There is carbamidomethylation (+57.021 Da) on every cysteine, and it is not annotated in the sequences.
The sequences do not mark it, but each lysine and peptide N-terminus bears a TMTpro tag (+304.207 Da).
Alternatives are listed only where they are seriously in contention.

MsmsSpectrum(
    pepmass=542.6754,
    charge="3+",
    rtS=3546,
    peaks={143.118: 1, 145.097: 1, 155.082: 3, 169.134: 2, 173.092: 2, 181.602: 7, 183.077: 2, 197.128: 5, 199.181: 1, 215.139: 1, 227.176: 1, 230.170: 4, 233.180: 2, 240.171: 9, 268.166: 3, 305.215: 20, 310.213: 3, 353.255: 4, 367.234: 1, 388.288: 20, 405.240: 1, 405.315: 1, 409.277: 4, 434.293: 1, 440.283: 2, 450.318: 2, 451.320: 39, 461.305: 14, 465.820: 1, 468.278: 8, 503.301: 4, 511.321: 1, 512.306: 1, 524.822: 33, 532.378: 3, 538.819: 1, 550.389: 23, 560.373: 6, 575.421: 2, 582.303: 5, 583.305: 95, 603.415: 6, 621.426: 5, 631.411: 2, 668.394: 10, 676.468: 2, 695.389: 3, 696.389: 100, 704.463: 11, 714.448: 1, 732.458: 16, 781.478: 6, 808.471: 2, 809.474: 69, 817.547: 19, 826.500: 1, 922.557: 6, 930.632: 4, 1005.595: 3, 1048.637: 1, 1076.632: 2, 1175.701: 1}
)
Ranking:
  YDILLT(-h2o)AVK	90%
Source protein: Methionine aminopeptidase 2 (Metap2, O08663)
Protein positions: 273-281
Taxon: Mus musculus
Residues whose order the peaks leave open: none
Fragment ions: 155.082: int T(-h2o)A; 169.134: int LT(-h2o)-CO; 197.128: int LT(-h2o); 199.181: int IL-CO; 227.176: int IL; 268.166: int LT(-h2o)A; 305.215: tag ion; 310.213: int LLT(-h2o); 367.234: int LT(-h2o)AV; 409.277: y5^2+; 434.293: y1-NH3; 440.283: a1; 451.320: y1; 465.820: y6^2+; 468.278: b1; 532.378: y2-H2O; 550.389: y2; 583.305: b2; 603.415: y3-H2O; 621.426: y3; 668.394: a3; 696.389: b3; 704.463: y4; 781.478: a4; 809.474: b4; 817.547: y5; 922.557: b5; 930.632: y6; 1005.595: b6; 1048.637: a7; 1076.632: b7; 1175.701: b8

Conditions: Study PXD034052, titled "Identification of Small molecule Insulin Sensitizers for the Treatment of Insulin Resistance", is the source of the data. Derived from Mus musculus. The digestion used trypsin. Acquisition details: instrument Orbitrap Eclipse, fragmentation HCD.